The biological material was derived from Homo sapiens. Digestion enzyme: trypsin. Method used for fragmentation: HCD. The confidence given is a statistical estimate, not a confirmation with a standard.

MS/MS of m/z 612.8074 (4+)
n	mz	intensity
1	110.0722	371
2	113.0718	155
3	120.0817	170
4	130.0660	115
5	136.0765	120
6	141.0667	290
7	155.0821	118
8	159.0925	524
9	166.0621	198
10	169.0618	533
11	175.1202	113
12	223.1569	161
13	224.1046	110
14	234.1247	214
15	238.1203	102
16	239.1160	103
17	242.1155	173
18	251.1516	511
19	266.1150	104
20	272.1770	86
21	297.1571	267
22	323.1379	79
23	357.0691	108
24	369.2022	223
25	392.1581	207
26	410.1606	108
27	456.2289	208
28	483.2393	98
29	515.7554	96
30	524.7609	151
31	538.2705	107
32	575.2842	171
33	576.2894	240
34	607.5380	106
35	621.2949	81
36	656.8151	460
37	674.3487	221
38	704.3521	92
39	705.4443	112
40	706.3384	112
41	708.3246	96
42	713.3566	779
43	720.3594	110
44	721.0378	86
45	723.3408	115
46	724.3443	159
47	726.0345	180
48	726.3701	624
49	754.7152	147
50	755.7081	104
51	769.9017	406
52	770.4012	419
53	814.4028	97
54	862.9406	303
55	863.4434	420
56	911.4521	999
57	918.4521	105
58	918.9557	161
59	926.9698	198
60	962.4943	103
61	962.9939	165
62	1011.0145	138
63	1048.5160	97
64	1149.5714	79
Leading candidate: (ac)-SGPGSPAQWLLYTHPTHSWQR 99%
Formula: C112H158N32O31
Calculated mass: 2447.1771 Da
Mass error: +9.6 ppm
Protein: Sialidase-2 (NEU2, Q9Y3R4)
Taxon: Homo sapiens
Order not shown by the fragments: S1-G2, P3-S5, S18-Q20
Marked peaks: 110.0722 (H immonium), 136.0765 (Y immonium), 155.0821 (internal-GP), 159.0925 (W immonium), 169.0618 (b2-H2O), 175.1202 (y1), 224.1046 (internal-PGS-H2O), 239.1160 (internal-TH), 242.1155 (internal-PGS), 266.1150 (b3-H2O), 297.1571 (internal-PAQ), 323.1379 (b4-H2O), 456.2289 (y7^2+), 483.2393 (internal-PAQW), 515.7554 (y8-H2O^2+), 524.7609 (y8^2+), 575.2842 (y9^2+), 576.2894 (y4), 656.8151 (y10^2+), 674.3487 (y16^3+), 704.3521 (y11-H2O^2+), 713.3566 (y5), 754.7152 (y19^3+), 769.9017 (y12^2+), 770.4012 (y12^2+ iso1), 814.4028 (y6), 862.9406 (y13^2+), 863.4434 (y13^2+ iso1), 911.4521 (y7), 918.4521 (y14-NH3^2+), 918.9557 (y14-NH3^2+ iso1), 926.9698 (y14^2+), 962.4943 (y15^2+), 962.9939 (y15^2+ iso1), 1011.0145 (y16^2+), 1048.5160 (y8), 1149.5714 (y9)